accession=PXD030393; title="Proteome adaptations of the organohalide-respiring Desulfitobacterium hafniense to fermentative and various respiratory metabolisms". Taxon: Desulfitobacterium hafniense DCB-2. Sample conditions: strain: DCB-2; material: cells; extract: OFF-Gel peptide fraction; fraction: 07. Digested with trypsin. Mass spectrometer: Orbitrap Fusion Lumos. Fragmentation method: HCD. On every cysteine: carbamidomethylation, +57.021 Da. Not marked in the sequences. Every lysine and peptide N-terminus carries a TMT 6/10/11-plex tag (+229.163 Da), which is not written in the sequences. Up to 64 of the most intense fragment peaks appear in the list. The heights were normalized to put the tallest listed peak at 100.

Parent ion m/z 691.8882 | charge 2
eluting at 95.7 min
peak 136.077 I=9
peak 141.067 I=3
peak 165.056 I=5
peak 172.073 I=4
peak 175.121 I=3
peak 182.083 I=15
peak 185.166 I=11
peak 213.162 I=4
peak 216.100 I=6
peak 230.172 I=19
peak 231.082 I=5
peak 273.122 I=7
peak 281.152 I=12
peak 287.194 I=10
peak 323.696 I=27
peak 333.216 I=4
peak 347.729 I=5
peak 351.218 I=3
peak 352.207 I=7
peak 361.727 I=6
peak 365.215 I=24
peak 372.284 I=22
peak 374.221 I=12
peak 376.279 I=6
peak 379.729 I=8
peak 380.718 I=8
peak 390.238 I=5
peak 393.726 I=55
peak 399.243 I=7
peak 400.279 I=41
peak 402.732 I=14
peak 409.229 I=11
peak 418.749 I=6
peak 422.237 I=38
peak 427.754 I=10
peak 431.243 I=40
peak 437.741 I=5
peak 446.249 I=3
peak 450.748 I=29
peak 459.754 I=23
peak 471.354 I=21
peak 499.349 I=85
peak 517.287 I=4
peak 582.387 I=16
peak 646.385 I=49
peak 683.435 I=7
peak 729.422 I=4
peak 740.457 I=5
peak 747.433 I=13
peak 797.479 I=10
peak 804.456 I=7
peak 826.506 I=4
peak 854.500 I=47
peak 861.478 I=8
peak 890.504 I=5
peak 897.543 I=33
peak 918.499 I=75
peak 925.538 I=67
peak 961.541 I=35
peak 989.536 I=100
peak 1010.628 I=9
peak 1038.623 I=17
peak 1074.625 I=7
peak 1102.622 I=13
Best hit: GIVM[Oxidation]TGGGALVY - 99%
Modifications: oxidation on M4
Formula: C59[13C]4H104N13[15N]O18S
Precursor mass error: +10.1 ppm
Intensity explained: 64%
Backbone bonds with an ion: 11 of 11
From protein: Cell shape-determining protein MreB (mreB, B8FZ06)
Protein's organism: Desulfitobacterium hafniense
Measured neutral mass: 1381.762 Da
Cleavage: one end was not made by the enzyme
Assignments:
* 136.077 = Imm-Y
* 172.073 = int. GGG
* 182.083 = y1
* 185.166 = int. IV-CO
* 213.162 = int. IV
* 216.100 = int. TGG
* 230.172 = whole tag
* 273.122 = int. TGGG
* 281.152 = y2
* 287.194 = b1
* 372.284 = a2
* 400.279 = b2
* 471.354 = a3
* 499.349 = b3
* 582.387 = b4-CH4SO
* 646.385 = b4
* 683.435 = b5-CH4SO
* 729.422 = b5-H2O
* 740.457 = b6-CH4SO
* 747.433 = b5
* 797.479 = b7-CH4SO
* 804.456 = b6
* 854.500 = b8-CH4SO
* 861.478 = b7
* 890.504 = a8
* 918.499 = b8
* 925.538 = b9-CH4SO
* 961.541 = a9
* 989.536 = b9
* 1038.623 = b10-CH4SO
* 1074.625 = a10
* 1102.622 = b10